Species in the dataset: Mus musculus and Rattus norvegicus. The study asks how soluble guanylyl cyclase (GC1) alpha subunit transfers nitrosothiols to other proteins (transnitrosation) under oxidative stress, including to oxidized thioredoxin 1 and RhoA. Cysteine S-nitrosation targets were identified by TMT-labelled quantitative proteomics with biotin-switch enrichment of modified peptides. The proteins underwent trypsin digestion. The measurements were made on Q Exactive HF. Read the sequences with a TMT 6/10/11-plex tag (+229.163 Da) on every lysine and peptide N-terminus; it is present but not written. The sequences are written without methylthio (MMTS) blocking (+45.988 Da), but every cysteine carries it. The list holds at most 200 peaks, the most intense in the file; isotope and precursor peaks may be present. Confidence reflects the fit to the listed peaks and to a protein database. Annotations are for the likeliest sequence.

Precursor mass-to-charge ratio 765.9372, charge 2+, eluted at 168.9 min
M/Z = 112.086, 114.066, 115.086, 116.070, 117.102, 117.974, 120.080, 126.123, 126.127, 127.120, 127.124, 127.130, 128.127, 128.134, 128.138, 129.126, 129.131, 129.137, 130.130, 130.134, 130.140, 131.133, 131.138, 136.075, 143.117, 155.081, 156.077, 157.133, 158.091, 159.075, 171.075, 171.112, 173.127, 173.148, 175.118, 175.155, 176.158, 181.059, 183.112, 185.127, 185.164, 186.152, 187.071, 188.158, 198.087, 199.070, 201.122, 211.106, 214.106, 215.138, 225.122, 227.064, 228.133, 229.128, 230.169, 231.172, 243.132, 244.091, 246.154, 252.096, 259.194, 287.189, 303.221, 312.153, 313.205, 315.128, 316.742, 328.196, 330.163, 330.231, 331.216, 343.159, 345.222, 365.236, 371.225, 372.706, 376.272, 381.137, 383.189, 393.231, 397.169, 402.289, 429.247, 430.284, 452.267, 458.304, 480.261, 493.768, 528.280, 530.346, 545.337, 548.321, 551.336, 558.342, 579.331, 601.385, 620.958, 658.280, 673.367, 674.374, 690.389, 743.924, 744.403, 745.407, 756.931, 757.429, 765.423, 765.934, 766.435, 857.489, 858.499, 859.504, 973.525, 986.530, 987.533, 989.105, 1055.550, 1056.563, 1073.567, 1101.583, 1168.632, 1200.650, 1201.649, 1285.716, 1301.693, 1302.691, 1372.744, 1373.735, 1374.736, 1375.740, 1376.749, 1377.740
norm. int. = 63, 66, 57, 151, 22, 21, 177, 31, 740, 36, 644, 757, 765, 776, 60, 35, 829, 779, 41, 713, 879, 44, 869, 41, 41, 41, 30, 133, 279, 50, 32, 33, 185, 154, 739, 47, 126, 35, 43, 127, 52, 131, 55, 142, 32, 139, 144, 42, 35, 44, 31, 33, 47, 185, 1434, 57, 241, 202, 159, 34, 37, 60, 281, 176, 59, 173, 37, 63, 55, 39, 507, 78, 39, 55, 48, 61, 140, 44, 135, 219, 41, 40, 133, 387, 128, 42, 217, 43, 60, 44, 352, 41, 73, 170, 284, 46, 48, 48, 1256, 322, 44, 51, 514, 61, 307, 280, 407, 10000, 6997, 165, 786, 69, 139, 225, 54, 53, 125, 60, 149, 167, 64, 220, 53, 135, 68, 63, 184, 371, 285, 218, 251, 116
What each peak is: [(175.118, "y1"), (246.154, "y2"), (345.222, "y3"), (458.304, "y4"), (545.337, "y5"), (858.499, "y8"), (973.525, "y9"), (1101.583, "y10"), (1200.650, "y11"), (331.216, "b1"), (430.284, "b2"), (558.342, "b3"), (673.367, "b4"), (744.403, "b5"), (857.489, "b6"), (986.530, "b7"), (1073.567, "b8"), (1285.716, "b10"), (158.091, "y1-NH3"), (229.128, "y2-NH3"), (328.196, "y3-NH3"), (1055.550, "b8-H2O"), (1168.632, "b9-H2O"), (303.221, "a1"), (402.289, "a2"), (530.346, "a3"), (756.931, "precursor-H2O(2+)"), (765.934, "precursor(2+)"), (143.117, "int. VA-CO"), (157.133, "int. AL-CO"), (159.075, "int. DA-CO"), (171.112, "int. VA"), (173.127, "int. SL-CO"), (183.112, "int. SL-H2O"), (185.127, "int. AL"), (187.071, "int. DA"), (201.122, "int. SL"), (215.138, "int. LE-CO"), (225.122, "int. LE-H2O"), (228.133, "int. VQ"), (243.132, "int. LE"), (244.091, "int. QD"), (312.153, "int. LES-H2O"), (315.128, "int. QDA"), (330.163, "int. LES"), (343.159, "int. VQD"), (371.225, "int. SLVA"), (112.086, "Imm-R-NH3"), (230.169, "cleaved tag"), (126.123, "reporter"), (126.127, "reporter"), (127.120, "reporter"), (127.124, "reporter"), (127.130, "reporter"), (128.127, "reporter"), (128.134, "reporter"), (128.138, "reporter"), (129.126, "reporter"), (129.131, "reporter"), (129.137, "reporter"), (130.130, "reporter"), (130.134, "reporter"), (130.140, "reporter"), (131.133, "reporter"), (131.138, "reporter"), (231.172, "cleaved tag iso1"), (674.374, "b4 iso1"), (745.407, "b5 iso1"), (757.429, "precursor-H2O(2+) iso1"), (766.435, "precursor(2+) iso1"), (859.504, "y8 iso1"), (987.533, "b7 iso1"), (1201.649, "y11 iso1")]
Potential peptides: {"TVQDALESLVAR": "99%"}
Modifications: only the fixed ones
Calculated mass: 1529.8616 Da
Error: -1.2 ppm
Bond coverage: 11 of 11
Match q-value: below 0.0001
Order not fixed by the main ion series: none